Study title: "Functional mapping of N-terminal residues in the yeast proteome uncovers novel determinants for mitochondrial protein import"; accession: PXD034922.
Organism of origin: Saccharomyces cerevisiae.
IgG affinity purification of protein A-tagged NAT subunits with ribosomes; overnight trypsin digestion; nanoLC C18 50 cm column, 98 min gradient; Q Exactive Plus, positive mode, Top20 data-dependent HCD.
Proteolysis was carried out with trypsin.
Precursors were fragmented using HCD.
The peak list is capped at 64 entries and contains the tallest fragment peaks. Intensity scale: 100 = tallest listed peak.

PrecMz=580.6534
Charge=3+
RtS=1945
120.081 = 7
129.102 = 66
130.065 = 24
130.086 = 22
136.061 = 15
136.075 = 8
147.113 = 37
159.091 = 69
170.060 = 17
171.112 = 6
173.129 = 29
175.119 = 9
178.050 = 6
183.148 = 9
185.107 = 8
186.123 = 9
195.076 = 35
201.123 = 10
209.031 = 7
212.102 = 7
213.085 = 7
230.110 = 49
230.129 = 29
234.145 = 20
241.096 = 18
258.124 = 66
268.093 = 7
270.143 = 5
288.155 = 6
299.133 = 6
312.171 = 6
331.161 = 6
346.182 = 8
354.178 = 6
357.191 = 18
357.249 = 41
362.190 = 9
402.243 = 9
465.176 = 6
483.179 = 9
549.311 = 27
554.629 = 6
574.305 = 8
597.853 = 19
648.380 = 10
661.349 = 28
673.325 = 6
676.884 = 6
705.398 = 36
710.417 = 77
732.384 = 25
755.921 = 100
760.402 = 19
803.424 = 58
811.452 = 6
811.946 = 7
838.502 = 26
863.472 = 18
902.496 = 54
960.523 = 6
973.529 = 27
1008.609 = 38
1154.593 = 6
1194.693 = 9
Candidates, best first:
1) TQTGSAWGIKPQQPIK (near certain, 99%)
Chemical formula: C78H126N22O23 | Calculated monoisotopic mass: 1738.9366 Da | Precursor mass error: +1.0 ppm | Backbone bonds with an ion: 9 of 15 | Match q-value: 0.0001 | Protein: SMY2 homolog 2 (SYH1, Q02875) | Species: Saccharomyces cerevisiae | Residues the ladder does not order: T1-Q2, S5-A6, G8-I9, P11-Q13, P14-I15
Assigned peaks: y1 +K at 147.113 | y3 +PI at 357.249 | y6 +PQQ at 710.417 | y7 +K at 838.502 | y9 +GI at 1008.609 | y10 +W at 1194.693 | y10++ at 597.853 | y12++ +SA at 676.884 | y13++ +G at 705.398 | y14++ +T at 755.921 | b2 +TQ at 230.110 | b3 +T at 331.161 | y1-H2O at 129.102 | y1-NH3 at 130.086 | b2-H2O at 212.102 | b2-NH3 at 213.085 | internal GI at 171.112 | internal PQQ at 354.178 | immonium W at 159.091
Probably mixed in: WAVAASQAVEK (2+), giving b2 at 258.124 | b3 at 357.191 | y6 at 661.349 | y7 at 732.384 | y8 at 803.424 | y9 at 902.496 | y10 at 973.529